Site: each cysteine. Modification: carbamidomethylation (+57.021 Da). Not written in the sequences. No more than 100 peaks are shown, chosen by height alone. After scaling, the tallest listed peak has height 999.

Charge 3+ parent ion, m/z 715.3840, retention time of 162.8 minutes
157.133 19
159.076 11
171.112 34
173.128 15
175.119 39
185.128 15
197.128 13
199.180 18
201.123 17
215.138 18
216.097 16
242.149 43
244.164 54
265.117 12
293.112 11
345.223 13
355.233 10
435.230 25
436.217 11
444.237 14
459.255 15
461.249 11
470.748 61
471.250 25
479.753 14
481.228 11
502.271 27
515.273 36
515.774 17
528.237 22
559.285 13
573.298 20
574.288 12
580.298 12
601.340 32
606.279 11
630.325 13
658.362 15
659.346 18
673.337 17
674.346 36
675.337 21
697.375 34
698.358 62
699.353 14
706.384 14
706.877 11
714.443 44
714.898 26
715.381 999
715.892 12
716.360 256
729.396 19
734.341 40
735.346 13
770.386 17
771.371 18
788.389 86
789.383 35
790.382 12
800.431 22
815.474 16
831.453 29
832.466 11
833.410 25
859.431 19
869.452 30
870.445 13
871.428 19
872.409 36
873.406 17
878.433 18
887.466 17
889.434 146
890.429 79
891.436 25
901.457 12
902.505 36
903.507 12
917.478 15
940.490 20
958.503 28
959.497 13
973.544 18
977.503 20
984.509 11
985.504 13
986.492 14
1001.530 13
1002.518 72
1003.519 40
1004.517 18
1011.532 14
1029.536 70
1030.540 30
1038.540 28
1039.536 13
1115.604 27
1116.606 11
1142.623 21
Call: AVAIM[Oxidation]K[Formyl]AASAALITNTNSQPK
Probability correct: 0.85
Theoretical neutral mass: 2143.1307 Da
Precursor error: -0.2 ppm
Explained intensity: 67%
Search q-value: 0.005
Measured neutral mass: 2143.130 Da
Order not shown by the fragments: A1-V2, S18-Q19, P20-K21
Fragment matches: internal-AI-CO 157.13, internal-AS 159.08, b2 171.11, internal-AI 185.13, internal-IT-H2O 197.13, internal-IT 215.14, internal-TN 216.10, b3 242.15, y2 244.16, b4 355.23, b9-H2O++ 435.23, y8-H2O++ 436.22, b9++ 444.24, y4 459.26, b10-H2O++ 470.75, b10-H2O++ iso1 471.25, b10++ 479.75, b5 502.27, b11++ 515.27, b11++ iso1 515.77, y5 573.30, b6 658.36, y6 674.35, parent+++ 715.38, b7 729.40, y7-H2O 770.39, y7 788.39, b8 800.43, b9-H2O 869.45, b9-NH3 870.45, y8-H2O 871.43, y8-NH3 872.41, y8-NH3 iso1 873.41, b9 887.47, y8 889.43, y8 iso1 890.43, y8 iso2 891.44, b10-H2O 940.49, b10 958.50, y9-H2O 984.51, y9-NH3 985.50, y9 1002.52, y9 iso1 1003.52, y9 iso2 1004.52, b11-H2O 1011.53, b11 1029.54, b11 iso1 1030.54, y10 1115.60, y10 iso1 1116.61, b12 1142.62

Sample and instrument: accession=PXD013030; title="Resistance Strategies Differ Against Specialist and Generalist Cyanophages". Recorded for this sample: organism: Synechococcus; treatment: cyanophage infection. Protein cleavage by trypsin. MS instrument: Q Exactive | fragmentation: HCD.